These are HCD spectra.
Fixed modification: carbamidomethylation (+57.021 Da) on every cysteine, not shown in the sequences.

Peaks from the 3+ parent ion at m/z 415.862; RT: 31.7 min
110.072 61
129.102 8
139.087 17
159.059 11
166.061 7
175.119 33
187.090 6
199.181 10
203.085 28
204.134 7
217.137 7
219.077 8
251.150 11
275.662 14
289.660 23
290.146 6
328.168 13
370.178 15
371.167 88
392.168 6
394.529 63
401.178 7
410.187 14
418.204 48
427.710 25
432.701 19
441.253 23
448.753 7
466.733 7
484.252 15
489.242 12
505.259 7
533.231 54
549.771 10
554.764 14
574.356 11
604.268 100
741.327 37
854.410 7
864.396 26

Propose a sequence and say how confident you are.
M[Oxidation]MLIHADQDR
Confidence: fairly high

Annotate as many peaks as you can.
175.119 y(1) | 290.146 y(2) | 418.204 y(3) | 533.231 y(4) | 604.268 y(5) | 741.327 y(6) | 371.167 y(6)^2 | 854.410 y(7) | 427.710 y(7)^2 | 484.252 y(8)^2 | 549.771 y(9)^2 | 392.168 b(3) | 401.178 y(3)-NH3 | 328.168 b(3)-CH4SO | 441.253 b(4)-CH4SO | 394.529 prec-CH4SO^3 | 410.187 prec-NH3^3 | 251.150 int(IH) | 110.072 imm(H)

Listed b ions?
b3.

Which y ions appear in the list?
y1, y2, y3, y4, y5, y6, y7, y8 and y9.

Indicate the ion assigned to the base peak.
The peak at m/z 604.268 is the ion y(5), which here means the last 5 residues (ADQDR), charge 1+.